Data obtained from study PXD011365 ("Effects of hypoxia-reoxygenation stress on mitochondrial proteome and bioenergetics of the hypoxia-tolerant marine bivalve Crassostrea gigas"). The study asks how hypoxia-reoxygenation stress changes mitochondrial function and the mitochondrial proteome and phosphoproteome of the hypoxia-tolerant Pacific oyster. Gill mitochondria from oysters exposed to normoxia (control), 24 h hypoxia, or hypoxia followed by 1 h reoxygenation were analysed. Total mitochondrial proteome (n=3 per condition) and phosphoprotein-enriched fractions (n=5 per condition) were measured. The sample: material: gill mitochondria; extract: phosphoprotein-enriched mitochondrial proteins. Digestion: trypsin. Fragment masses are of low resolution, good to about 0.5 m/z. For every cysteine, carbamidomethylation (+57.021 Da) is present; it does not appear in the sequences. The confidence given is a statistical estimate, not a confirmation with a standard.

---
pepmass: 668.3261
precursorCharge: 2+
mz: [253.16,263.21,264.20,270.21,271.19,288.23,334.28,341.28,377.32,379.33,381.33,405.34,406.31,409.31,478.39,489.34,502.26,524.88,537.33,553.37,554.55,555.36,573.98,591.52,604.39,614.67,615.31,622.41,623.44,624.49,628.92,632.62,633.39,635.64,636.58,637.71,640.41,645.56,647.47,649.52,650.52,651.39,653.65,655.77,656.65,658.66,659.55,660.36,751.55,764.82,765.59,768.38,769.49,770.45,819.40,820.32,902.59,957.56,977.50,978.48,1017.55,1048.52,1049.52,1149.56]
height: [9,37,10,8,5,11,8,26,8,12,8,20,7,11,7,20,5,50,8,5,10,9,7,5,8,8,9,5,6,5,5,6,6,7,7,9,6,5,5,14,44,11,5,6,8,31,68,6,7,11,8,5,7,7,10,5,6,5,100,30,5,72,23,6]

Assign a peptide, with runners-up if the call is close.
WTAPECLVTMK, probability 99%

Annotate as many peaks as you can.
- 270.21: b(2)-H2O
- 288.23: b(2)
- 341.28: b(3)-H2O
- 379.33: y(3)
- 478.39: y(4)
- 489.34: y(8)²⁺
- 524.88: y(9)²⁺
- 591.52: y(5)
- 659.55: p-H2O²⁺
- 751.55: y(6)
- 957.56: b(8)
- 977.50: y(8)
- 978.48: y(8) 13C
- 1048.52: y(9)
- 1049.52: y(9) 13C
- 1149.56: y(10)

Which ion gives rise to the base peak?
m/z 977.50 is labelled y(8), which refers to the last 8 residues (PECLVTMK), charge 1+.